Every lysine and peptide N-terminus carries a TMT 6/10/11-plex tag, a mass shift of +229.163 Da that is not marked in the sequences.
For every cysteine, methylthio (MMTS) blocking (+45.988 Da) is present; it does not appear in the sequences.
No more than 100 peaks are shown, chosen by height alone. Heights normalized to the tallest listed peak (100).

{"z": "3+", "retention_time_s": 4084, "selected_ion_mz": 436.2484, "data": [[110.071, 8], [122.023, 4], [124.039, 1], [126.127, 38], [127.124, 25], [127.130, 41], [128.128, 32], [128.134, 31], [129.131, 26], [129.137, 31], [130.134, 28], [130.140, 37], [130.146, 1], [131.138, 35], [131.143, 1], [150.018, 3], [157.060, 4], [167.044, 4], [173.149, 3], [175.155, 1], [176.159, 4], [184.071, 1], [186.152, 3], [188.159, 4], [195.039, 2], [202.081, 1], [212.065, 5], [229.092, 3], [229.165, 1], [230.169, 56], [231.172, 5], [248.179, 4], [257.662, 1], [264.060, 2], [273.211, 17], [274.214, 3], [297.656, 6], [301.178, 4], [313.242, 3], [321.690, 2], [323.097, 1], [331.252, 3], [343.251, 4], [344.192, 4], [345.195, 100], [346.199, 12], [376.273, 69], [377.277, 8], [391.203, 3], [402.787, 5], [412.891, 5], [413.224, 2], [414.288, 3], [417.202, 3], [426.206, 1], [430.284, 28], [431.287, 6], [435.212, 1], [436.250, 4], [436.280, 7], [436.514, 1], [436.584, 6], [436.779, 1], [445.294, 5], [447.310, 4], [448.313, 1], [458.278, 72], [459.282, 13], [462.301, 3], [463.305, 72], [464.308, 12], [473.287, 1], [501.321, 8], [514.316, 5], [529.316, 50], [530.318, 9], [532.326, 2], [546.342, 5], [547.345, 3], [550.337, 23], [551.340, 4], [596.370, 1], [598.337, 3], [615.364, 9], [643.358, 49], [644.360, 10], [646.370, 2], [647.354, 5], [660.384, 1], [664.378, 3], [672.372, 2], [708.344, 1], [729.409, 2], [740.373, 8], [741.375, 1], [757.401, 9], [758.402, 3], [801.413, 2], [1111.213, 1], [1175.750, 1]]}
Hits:
  DLANNSSK [near certain]
Elemental formula: C49[13C]8H97N13[15N]2O19
Monoisotopic mass: 1305.7294 Da
Precursor mass error: -4.6 ppm
Intensity explained: 85%
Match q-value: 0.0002
Taxon: Rattus norvegicus
Peak annotations: 126.127 is reporter; 127.124 is reporter; 127.130 is reporter; 128.128 is reporter; 128.134 is reporter; 129.131 is reporter; 129.137 is reporter; 130.134 is reporter; 130.140 is reporter; 130.146 is reporter; 131.138 is reporter; 131.143 is reporter; 184.071 is internal NS-18; 202.081 is internal NS; 229.092 is internal NN; 230.169 is cleaved tag; 231.172 is cleaved tag 13C; 345.195 is b1; 346.199 is b1 13C; 376.273 is y1; 377.277 is y1 13C; 430.284 is a2; 431.287 is a2 13C; 436.250 is parent^3+; 445.294 is y2-18; 458.278 is b2; 459.282 is b2 13C; 463.305 is y2; 464.308 is y2 13C; 501.321 is a3; 529.316 is b3; 530.318 is b3 13C; 532.326 is y3-18; 550.337 is y3; 551.340 is y3 13C; 615.364 is a4; 643.358 is b4; 644.360 is b4 13C; 646.370 is y4-18; 647.354 is y4-17; 664.378 is y4; 729.409 is a5; 740.373 is b5-17; 741.375 is b5-17 13C; 757.401 is b5; 758.402 is b5 13C

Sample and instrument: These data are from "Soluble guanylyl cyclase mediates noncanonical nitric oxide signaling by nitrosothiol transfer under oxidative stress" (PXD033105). The study's record names Mus musculus and Rattus norvegicus. Proteins digested with trypsin, TMT 10-plex labelled, pooled, high-pH RP fractionated; biotinylated (formerly S-nitrosated) peptides enriched by avidin affinity; nano-LC C18 on Orbitrap, data-dependent CID MS/MS. The proteins underwent trypsin digestion. MS/MS acquired on Q Exactive HF.